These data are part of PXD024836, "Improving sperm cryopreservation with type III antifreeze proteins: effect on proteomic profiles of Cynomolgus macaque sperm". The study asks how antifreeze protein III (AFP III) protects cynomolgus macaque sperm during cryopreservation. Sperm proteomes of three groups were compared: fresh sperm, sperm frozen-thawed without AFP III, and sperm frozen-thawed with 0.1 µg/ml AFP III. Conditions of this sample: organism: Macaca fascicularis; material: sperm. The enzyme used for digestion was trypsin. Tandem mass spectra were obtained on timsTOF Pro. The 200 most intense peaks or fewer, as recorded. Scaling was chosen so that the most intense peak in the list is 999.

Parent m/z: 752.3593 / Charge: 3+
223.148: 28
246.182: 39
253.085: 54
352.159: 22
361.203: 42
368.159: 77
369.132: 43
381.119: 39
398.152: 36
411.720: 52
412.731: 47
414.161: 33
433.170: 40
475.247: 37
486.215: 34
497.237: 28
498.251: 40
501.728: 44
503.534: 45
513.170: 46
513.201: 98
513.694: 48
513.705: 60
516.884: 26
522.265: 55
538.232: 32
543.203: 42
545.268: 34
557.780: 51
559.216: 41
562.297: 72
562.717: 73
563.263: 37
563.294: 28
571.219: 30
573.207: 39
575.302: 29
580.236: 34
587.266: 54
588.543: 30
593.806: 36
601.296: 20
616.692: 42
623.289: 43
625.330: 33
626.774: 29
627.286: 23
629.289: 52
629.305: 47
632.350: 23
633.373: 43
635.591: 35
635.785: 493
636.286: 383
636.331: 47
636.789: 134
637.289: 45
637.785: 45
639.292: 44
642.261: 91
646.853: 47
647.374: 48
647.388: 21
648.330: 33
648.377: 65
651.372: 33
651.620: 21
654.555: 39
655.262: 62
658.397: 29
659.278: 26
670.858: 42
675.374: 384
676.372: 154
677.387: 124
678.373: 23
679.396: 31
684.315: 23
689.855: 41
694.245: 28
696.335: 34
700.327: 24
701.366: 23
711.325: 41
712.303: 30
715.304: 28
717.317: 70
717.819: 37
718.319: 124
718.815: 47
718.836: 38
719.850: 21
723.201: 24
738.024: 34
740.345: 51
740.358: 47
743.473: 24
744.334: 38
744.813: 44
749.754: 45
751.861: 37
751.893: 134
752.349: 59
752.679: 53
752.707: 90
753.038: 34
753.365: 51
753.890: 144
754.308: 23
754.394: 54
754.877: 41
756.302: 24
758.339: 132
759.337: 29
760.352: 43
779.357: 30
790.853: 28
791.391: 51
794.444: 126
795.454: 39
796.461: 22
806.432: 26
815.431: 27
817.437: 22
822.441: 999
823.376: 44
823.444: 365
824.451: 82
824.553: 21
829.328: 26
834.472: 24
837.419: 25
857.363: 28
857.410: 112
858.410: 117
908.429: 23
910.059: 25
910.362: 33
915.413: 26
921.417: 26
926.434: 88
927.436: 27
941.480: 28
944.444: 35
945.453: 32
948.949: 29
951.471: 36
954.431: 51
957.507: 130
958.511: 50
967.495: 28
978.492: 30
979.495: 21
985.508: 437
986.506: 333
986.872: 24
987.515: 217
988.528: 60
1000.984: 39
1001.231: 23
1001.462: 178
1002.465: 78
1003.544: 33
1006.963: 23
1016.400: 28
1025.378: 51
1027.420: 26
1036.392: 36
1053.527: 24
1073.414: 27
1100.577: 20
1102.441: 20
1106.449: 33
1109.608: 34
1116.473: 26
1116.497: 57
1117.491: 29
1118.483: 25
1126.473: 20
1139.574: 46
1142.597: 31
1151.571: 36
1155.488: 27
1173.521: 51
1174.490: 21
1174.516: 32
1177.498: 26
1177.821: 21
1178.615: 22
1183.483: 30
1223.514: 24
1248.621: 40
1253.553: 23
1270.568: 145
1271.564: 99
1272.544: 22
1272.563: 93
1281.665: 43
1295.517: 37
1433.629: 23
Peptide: RYELLFYPGDGSVEMHDVK (high)
Formula: C102H151N25O31S
Precursor error: -7.4 ppm
Explained intensity: 53%
Cleavages seen: 14 of 18
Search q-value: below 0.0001
Order not fixed by the main ion series: Y2-L4, M15-H16, V18-K19
Fragment matches: 822.441 is b6 | 635.785 is y12++ | 985.508 is b7 | 675.374 is b5 | 636.286 is y12++ M+1 | 823.444 is b6 M+1 | 986.506 is b7 M+1 | 987.515 is b7 M+2 | 1001.462 is y9 | 676.372 is b5 M+1 | 1270.568 is y12 | 636.789 is y12++ M+2 | 758.339 is y6 | 957.507 is a7 | 858.410 is y7 M+1 | 857.410 is y7 | 1271.564 is y12 M+1 | 1272.563 is y12 M+2 | 926.434 is y8-H2O | 824.451 is b6 M+2 | 1002.465 is y9 M+1 | 562.297 is b4 | 717.317 is y13++ | 1116.497 is y10 | 587.266 is y11++ | 411.720 is b6++ | 740.345 is y6-H2O | 1173.521 is y11 | 958.511 is a7 M+1 | 740.358 is b13-H2O++ | 629.305 is y5 | 513.170 is int(EMHD) | 1139.574 is b9 | 637.289 is y12++ M+3 | 361.203 is y3 | 433.170 is int(YPGD) | 246.182 is y2 | 717.819 is y13++ M+1 | 944.444 is y8 | 545.268 is b4-NH3 | 414.161 is int(PGDGS) | 945.453 is y8 M+1 | 1174.516 is y11 M+1 | 759.337 is y6 M+1 | 1117.491 is y10 M+1 | 626.774 is y12-H2O++ | 790.853 is y14++ | 967.495 is b7-H2O | 927.436 is y8-H2O M+1 | 1155.488 is y11-H2O | 700.327 is y18+++ | 1253.553 is y12-NH3 | 1433.629 is y13 | 352.159 is int(HDV)